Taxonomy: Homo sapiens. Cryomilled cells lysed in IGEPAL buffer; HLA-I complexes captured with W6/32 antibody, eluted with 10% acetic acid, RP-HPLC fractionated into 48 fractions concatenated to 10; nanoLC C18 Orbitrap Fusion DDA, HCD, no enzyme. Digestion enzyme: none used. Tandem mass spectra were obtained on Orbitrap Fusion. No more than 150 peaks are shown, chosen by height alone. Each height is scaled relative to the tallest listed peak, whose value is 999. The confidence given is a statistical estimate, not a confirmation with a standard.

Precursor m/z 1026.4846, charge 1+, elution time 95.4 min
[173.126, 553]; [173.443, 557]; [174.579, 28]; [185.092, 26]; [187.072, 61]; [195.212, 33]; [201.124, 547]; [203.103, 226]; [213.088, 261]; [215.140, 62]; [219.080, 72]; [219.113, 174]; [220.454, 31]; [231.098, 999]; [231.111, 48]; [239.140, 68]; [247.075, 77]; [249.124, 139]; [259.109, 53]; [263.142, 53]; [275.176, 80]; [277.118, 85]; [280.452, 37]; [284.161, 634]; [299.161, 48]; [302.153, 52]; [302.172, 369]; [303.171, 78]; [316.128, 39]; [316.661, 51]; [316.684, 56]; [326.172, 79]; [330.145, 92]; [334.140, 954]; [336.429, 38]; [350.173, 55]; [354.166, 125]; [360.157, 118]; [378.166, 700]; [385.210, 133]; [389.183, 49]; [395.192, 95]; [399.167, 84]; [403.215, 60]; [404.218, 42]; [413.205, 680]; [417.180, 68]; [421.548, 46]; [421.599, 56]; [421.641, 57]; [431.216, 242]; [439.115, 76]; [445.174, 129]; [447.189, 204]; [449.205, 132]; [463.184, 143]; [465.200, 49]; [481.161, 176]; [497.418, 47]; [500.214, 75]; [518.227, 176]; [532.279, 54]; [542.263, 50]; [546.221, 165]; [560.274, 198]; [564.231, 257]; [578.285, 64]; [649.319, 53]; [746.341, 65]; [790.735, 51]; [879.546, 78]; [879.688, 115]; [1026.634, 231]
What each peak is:
a2+ 173.126
b2+ 201.124
y2+ 263.142
b3+ 302.172
int(FAD) 334.140
y3-H2O+ 360.157
y3+ 378.166
b4-H2O+ 413.205
b4+ 431.216
y4+ 449.205
int(EFAD) 463.184
b5-H2O+ 560.274
b5+ 578.285
b6+ 649.319
b7-H2O+ 746.341
Peptide: SITEFADML - 0.99
Mods: none
Mass error: +3.3 ppm
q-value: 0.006
From protein: Plectin (PLEC, Q15149)
Position in protein: 4365-4373
Neutral mass: 1025.477 Da
Order not fixed by the main ion series: S1-I2, M8-L9